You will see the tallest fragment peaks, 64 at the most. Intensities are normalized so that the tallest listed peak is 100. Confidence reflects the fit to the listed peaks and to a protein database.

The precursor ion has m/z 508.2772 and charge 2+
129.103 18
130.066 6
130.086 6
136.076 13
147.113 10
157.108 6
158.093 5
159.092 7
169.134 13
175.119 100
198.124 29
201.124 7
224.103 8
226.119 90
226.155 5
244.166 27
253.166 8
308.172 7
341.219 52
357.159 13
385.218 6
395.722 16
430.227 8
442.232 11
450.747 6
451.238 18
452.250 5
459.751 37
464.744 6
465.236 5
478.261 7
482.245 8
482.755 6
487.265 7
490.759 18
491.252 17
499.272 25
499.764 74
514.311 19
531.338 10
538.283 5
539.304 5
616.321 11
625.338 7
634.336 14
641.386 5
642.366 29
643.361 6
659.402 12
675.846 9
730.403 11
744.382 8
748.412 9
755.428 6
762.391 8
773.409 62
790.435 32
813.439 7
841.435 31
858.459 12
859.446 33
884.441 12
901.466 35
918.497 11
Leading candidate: PQMQSLRR, probability 99%
Mods: none | Chemical formula: C41H74N16O12S | Calculated monoisotopic mass: 1014.5393 Da | Share of listed intensity explained: 61% | Protein: Beta-crystallin B1 (CRYBB1, P53674) | Location: 224-231 | Measured neutral mass: 1014.540 Da
Assignments:
129.103 18 n/a
130.066 6 n/a
130.086 6 n/a
136.076 13 n/a
147.113 10 n/a
157.108 6 y1-H2O
158.093 5 y1-NH3
159.092 7 n/a
169.134 13 n/a
175.119 100 y1
198.124 29 a2
201.124 7 int. SL
224.103 8 n/a
226.119 90 b2
226.155 5 n/a
244.166 27 n/a
253.166 8 n/a
308.172 7 n/a
341.219 52 n/a
357.159 13 b3
385.218 6 n/a
395.722 16 y6^2+
430.227 8 n/a
442.232 11 n/a
450.747 6 y7-H2O^2+
451.238 18 y7-NH3^2+
452.250 5 n/a
459.751 37 y7^2+
464.744 6 n/a
465.236 5 n/a
478.261 7 n/a
482.245 8 n/a
482.755 6 n/a
487.265 7 n/a
490.759 18 n/a
491.252 17 n/a
499.272 25 p-H2O^2+
499.764 74 p-NH3^2+
514.311 19 y4-NH3
531.338 10 y4
538.283 5 n/a
539.304 5 n/a
616.321 11 n/a
625.338 7 n/a
634.336 14 n/a
641.386 5 y5-H2O
642.366 29 y5-NH3
643.361 6 n/a
659.402 12 y5
675.846 9 n/a
730.403 11 n/a
744.382 8 n/a
748.412 9 n/a
755.428 6 n/a
762.391 8 n/a
773.409 62 y6-NH3
790.435 32 y6
813.439 7 a7
841.435 31 b7
858.459 12 n/a
859.446 33 n/a
884.441 12 n/a
901.466 35 y7-NH3
918.497 11 y7

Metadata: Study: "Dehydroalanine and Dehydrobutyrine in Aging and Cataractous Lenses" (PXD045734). Sample organism: Homo sapiens. Sample details: material: lens fiber cells; extract: urea-soluble fraction; lens region: inner nucleus. The proteins were cleaved with trypsin. Spectra were recorded on Q Exactive using HCD fragmentation.